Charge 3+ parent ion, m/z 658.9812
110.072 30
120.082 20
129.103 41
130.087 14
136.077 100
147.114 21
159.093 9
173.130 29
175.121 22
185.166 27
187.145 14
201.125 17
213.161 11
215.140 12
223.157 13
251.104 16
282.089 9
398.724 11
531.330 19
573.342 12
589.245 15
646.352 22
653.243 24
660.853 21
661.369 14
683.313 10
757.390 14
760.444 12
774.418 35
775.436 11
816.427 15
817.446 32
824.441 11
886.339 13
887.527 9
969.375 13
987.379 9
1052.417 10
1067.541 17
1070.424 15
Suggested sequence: DYSH[Carbamidomethyl]YYTTIQDLRDK
Estimated confidence: 30%
Alternative assignments: anything else (70%)
Neutral mass: 1973.922 Da
Ion assignments:
110.072 → Imm-H
129.103 → y1-H2O
130.087 → y1-NH3
136.077 → Imm-Y
147.114 → y1
187.145 → TI-CO internal
215.140 → TI internal
251.104 → a2
531.330 → y4
646.352 → y5
757.390 → y6-NH3
774.418 → y6
886.339 → b6
969.375 → b7-H2O
987.379 → b7
1070.424 → b8-H2O

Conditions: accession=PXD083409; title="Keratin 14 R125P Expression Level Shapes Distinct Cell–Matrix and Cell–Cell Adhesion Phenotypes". The material is from Homo sapiens. Experimental condition: material: integrin adhesion complexes from keratinocytes; time: 72 h culture; extract: DTBP-crosslinked integrin adhesion complex isolation, in-gel trypsin digestion. enzyme=trypsin. Measured on Q Exactive HF.